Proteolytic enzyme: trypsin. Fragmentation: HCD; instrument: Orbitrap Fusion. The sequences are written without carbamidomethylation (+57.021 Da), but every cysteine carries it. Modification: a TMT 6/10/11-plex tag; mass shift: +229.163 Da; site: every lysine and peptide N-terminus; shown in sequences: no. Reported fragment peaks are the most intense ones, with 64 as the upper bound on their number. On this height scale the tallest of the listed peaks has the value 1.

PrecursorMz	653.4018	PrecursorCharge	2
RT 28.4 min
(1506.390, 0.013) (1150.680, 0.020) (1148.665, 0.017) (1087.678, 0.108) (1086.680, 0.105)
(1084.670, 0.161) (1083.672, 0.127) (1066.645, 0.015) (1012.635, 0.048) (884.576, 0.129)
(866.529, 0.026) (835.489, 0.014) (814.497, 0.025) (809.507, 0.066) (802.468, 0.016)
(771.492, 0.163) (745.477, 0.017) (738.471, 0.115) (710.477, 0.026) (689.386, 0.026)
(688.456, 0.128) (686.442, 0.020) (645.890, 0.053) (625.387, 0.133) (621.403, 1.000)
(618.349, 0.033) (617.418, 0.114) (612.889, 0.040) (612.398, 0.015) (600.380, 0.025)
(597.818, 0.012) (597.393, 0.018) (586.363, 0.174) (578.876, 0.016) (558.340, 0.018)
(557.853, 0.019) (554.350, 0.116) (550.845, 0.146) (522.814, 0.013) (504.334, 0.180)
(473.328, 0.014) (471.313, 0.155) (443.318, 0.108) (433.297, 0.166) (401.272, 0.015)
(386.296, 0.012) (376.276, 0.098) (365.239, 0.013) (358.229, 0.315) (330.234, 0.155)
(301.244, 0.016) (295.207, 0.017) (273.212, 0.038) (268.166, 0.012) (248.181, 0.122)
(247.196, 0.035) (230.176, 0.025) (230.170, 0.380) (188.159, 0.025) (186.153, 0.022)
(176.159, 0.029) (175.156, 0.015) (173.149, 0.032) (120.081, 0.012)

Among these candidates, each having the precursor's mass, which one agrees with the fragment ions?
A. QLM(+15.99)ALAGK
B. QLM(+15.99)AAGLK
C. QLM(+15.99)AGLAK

A
For the b and y ions, the match counts are 11 for A, 8 for B and 8 for C.

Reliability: 0.99
Ion assignments: 230.17: tag ion | 330.23: a1 | 358.23: b1 | 376.28: y1 | 433.30: y2 | 443.32: a2 | 471.31: b2 | 504.33: y3 | 554.35: b3-CH4SO | 617.42: y4 | 618.35: b3 | 621.40: p-CH4SO++ | 625.39: b4-CH4SO | 688.46: y5 | 689.39: b4 | 738.47: b5-CH4SO | 771.49: y6-CH4SO | 802.47: b5 | 809.51: b6-CH4SO | 835.49: y6 | 866.53: b7-CH4SO | 884.58: y7-CH4SO